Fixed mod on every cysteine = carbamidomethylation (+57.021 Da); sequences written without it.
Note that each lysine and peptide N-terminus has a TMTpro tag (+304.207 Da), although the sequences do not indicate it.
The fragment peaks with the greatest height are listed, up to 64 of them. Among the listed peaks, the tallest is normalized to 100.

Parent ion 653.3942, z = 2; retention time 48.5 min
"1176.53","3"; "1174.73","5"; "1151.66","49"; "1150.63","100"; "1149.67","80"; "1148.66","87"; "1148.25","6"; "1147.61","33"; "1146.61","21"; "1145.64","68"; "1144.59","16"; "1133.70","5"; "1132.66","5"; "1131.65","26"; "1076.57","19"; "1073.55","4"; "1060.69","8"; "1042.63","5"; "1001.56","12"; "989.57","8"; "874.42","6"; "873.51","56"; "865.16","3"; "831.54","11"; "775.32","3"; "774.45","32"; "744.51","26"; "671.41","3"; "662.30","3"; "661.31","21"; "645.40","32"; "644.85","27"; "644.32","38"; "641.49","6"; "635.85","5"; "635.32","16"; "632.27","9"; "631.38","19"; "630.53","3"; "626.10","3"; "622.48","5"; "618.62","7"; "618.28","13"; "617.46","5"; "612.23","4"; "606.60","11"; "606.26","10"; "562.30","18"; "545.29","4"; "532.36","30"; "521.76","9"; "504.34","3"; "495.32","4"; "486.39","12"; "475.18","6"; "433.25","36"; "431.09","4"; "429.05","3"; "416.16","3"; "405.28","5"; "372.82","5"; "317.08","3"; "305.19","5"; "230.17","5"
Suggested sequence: QVIVSGTAAR (confidence 0.99)
PTMs: only the fixed ones
Theoretical neutral mass: 1304.7737 Da
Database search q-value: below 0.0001
Protein match: Pyridoxine/pyridoxamine 5'-phosphate oxidase (pdxH, A0A291QA67)
Protein positions: 114-123
Protein's organism: Streptomyces formicae
Residues the ladder does not order: G6-T7
Matched peaks: y9 873.51 | prec-H2O(2+) 644.32 | b1 433.25 | y8 774.45 | b2 532.36 | b9 1131.65 | b4 744.51 | y7 661.31 | y6 562.30 | b5 831.54 | b7 989.57 | b8 1060.69 | y5 475.18 | y9 M+1 874.42 | a1 405.28 | b8-H2O 1042.63 | b9 M+1 1132.66 | a3 617.46 | y6-NH3 545.29 | y3 317.08 | y7 M+1 662.30 | y8 M+1 775.32 | a2 504.34

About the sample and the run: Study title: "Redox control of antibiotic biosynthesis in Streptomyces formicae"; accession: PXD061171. The specimen is from Streptomyces formicae. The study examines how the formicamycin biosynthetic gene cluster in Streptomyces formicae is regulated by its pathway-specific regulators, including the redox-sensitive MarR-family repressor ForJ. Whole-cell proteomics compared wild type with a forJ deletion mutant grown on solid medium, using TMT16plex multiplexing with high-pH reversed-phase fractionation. Sample details: material: whole-cell biomass; medium: SFM agar; time: 5 days growth. Protease used: trypsin. Which instrument and fragmentation? Orbitrap Eclipse and CID. The fragment scans are low resolution (about ±0.5 m/z).